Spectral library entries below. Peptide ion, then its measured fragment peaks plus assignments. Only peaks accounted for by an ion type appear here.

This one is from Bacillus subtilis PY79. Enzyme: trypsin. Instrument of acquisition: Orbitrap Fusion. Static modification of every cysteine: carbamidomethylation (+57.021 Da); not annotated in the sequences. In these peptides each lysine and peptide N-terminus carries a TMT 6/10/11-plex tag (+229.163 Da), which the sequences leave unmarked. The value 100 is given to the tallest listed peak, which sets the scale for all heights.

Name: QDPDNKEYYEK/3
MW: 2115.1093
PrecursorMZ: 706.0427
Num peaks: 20
136.076 12 Y immonium
230.170 100 cleaved tag
330.234 10 a1
358.229 15 b1
376.276 37 y1
473.257 68 b2
505.319 7 y2
668.383 14 y3
685.337 18 b4
799.381 6 b5
813.432 7 y4-H2O
831.447 17 y4
871.431 4 y10-NH3 2+
960.490 10 y5
1285.686 8 b7
1420.756 5 a8
1431.791 32 y7
1448.748 8 b8
1643.871 69 y9
2116.107 62 parent
Match confidence: high

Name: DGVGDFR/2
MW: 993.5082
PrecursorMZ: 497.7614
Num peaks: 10
120.081 100 F immonium
175.120 13 y1
230.171 95 cleaved tag
305.162 6 y2-NH3
322.189 43 y2
345.198 6 b1
473.294 16 a3
501.289 6 b3
650.328 8 y6
673.338 30 b5
Match confidence: fairly high

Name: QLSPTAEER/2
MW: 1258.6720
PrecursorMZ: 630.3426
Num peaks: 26
102.055 8 E immonium
158.093 16 y1-NH3
175.119 92 y1
230.171 100 cleaved tag
287.136 16 y2-NH3
304.162 54 y2
330.235 32 a1
358.230 68 b1
399.189 15 int. PTAE
443.318 11 a2
471.314 37 b2
528.233 7 int. PTAEE
530.353 11 a3
540.337 13 b3-H2O
558.347 74 b3
685.319 11 y6-NH3
702.344 26 y6
728.454 8 a5
738.439 13 b5-H2O
756.450 31 b5
789.378 24 y7
799.490 12 a6
827.486 24 b6
902.463 52 y8
928.536 7 a7
956.527 24 b7
Match confidence: high